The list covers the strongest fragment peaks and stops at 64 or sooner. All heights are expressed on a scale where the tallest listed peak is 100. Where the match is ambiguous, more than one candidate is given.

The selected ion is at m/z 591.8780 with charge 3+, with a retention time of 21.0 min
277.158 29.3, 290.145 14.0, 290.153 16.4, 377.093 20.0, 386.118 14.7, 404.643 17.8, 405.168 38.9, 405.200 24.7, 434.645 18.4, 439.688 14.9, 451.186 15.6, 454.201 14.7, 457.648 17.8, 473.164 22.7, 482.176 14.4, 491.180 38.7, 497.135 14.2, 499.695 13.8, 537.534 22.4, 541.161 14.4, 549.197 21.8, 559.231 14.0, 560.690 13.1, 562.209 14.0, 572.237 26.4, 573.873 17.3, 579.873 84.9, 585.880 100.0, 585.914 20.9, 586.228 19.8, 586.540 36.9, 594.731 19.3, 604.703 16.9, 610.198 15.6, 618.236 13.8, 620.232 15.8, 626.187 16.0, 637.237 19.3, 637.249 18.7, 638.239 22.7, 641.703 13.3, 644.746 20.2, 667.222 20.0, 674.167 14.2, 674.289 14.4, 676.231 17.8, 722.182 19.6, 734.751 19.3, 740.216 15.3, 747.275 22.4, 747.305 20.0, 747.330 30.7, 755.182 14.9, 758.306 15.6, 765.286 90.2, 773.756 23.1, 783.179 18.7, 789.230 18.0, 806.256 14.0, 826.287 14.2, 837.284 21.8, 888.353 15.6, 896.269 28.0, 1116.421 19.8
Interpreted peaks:
* 290.145 = y2
* 405.168 = y3
* 765.286 = y6
* 439.688 = y7++
* 783.179 = b6
* 896.269 = b7
* 618.236 = y5-H2O
* 747.275 = y6-H2O
* 560.690 = b9-H2O++
* 676.231 = b11-H2O++
* 755.182 = a6
* 585.880 = p-H2O+++
First choice: EC[+57.0215]C[+57.0215]HGDLLEC[+57.0215]ADDR with an aluminium ion in place of three protons (+23.958 Da); the site is not settled, speculative
Precursor neutral mass: 1772.612 Da

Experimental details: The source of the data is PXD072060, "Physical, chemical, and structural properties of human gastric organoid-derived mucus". Organisms in this study: Homo sapiens and Sus scrofa domesticus. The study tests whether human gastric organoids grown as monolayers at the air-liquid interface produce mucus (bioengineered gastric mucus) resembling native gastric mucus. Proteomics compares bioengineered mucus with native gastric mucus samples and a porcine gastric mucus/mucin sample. Sample details: material: bioengineered gastric mucus (organoid air-liquid interface monolayer); strain: gastric organoid. The proteins had been digested by trypsin. Note that the instrument was Bruker Daltonics timsTOF series.